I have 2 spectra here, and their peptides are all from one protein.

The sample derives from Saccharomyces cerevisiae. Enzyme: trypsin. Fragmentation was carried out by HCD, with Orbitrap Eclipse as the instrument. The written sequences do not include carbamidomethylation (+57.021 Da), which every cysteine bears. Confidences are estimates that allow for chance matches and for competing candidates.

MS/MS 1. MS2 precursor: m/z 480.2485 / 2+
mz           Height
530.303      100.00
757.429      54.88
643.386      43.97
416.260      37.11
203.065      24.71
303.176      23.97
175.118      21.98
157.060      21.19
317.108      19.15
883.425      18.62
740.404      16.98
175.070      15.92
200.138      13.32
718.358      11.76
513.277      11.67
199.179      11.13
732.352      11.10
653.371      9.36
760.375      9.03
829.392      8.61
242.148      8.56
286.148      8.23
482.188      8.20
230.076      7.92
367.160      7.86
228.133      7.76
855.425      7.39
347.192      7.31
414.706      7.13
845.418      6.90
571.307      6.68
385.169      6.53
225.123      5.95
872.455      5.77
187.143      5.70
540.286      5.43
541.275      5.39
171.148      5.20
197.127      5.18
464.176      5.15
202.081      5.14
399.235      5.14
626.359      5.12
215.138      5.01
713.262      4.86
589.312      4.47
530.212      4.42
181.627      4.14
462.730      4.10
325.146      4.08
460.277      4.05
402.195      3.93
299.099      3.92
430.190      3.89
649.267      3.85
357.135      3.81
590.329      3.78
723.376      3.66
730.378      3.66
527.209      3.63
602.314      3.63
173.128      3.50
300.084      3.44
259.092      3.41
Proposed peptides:
- SDNLNLQR (confident, 99%)
Peaks accounted for:
ion	m/z
a2	175.070
y1	175.118
internal-NL-CO	200.138
internal-DN-CO	202.081
b2	203.065
internal-NL	228.133
internal-DN	230.076
internal-LQ	242.148
y2-NH3	286.148
b3-H2O	299.099
b3-NH3	300.084
y2	303.176
b3	317.108
y3-NH3	399.235
a4	402.195
y3	416.260
b4	430.190
y4-NH3	513.277
b5-NH3	527.209
y4	530.303
y5-NH3	626.359
y5	643.386
y6-NH3	740.404
y6	757.429
y7-NH3	855.425
y7	872.455

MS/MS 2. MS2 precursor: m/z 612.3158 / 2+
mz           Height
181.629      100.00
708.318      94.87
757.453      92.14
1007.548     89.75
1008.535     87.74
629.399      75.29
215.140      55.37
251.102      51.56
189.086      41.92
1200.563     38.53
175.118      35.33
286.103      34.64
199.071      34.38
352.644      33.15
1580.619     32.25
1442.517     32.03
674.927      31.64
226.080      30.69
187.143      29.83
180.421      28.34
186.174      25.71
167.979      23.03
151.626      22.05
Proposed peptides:
- DTSYQLEIVR (confident, 99%)
Peaks accounted for:
ion	m/z
y1	175.118
a2	189.086
b2-H2O	199.071
internal-SY	251.102
b3-H2O	286.103
y5	629.399
b6	708.318
y6	757.453
y8	1007.548

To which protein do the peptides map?
Vacuolar protein 8 (VAC8, P39968).

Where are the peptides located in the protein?
SDNLNLQR (58-65), DTSYQLEIVR (281-290).

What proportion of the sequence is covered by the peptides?
Coverage by residue: 18 of 578 (3%).